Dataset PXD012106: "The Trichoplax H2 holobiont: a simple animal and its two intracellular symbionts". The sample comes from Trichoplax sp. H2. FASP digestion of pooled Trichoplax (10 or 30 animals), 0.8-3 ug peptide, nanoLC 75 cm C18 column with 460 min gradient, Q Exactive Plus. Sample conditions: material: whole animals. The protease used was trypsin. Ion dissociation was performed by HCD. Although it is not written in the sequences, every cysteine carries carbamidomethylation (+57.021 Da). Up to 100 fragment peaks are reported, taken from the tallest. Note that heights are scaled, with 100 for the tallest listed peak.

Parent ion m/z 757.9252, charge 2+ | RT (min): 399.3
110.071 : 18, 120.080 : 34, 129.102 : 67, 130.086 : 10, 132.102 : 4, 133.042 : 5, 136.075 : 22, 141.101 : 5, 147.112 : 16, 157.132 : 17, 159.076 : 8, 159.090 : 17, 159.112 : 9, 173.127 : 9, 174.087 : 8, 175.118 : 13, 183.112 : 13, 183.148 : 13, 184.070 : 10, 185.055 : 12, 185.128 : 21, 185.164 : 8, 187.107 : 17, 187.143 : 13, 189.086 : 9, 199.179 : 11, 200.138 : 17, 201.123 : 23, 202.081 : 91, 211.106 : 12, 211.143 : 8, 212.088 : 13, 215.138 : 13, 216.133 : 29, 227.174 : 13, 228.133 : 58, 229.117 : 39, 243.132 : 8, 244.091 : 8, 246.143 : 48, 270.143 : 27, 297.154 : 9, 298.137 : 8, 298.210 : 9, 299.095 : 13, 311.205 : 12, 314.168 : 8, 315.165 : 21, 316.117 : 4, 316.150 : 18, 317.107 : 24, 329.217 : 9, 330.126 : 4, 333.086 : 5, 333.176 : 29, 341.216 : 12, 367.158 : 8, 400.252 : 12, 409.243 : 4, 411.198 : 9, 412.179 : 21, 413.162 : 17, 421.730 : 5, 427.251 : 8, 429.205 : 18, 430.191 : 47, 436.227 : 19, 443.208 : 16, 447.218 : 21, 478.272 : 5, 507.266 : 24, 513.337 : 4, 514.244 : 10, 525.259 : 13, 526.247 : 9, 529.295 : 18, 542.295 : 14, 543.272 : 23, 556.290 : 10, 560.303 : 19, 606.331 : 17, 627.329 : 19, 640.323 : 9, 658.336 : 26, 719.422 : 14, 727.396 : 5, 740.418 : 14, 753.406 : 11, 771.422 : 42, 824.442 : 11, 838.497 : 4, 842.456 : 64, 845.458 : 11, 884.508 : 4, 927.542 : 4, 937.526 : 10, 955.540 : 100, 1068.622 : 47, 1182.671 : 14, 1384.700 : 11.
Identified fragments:
132.102,y1 +L
246.143,y2 +N
333.176,y3 +S
447.218,y4 +N
560.303,y5 +L
216.133,b2 +SK
329.217,b3 +L
400.252,b4 +A
529.295,b5 +E
658.336,b6 +E
771.422,b7 +I
842.456,b8 +A
421.730,b8 2+
955.540,b9 +I
478.272,b9 2+
1068.622,b10 +L
1182.671,b11 +N
228.133,y2-H2O
229.117,y2-NH3
315.165,y3-H2O
316.150,y3-NH3
429.205,y4-H2O
430.191,y4-NH3
542.295,y5-H2O
543.272,y5-NH3
727.396,y7-NH3
311.205,b3-H2O
640.323,b6-H2O
753.406,b7-H2O
824.442,b8-H2O
937.526,b9-H2O
927.542,a9
157.132,int LA-CO
174.087,int NS-CO
184.070,int NS-H2O
185.128,int LA
199.179,int IL-CO
202.081,int NS
215.138,int EI-CO
227.174,int IL
243.132,int EI
298.210,int IAI
314.168,int LAE
330.126,int AEE
341.216,int ILN
427.251,int EIAI
443.208,int LAEE
Candidate peptides:
1. SKLAEEIAILNSNL 99%
Theoretical neutral mass: 1513.8352 Da; Mass error: +0.4 ppm; From protein: Dolichyl-diphosphooligosaccharide--protein glycosyltransferase subunit 1 (TRIADDRAFT_56383, B3RXZ4); Position in protein: 528-541; Measured neutral mass: 1513.836 Da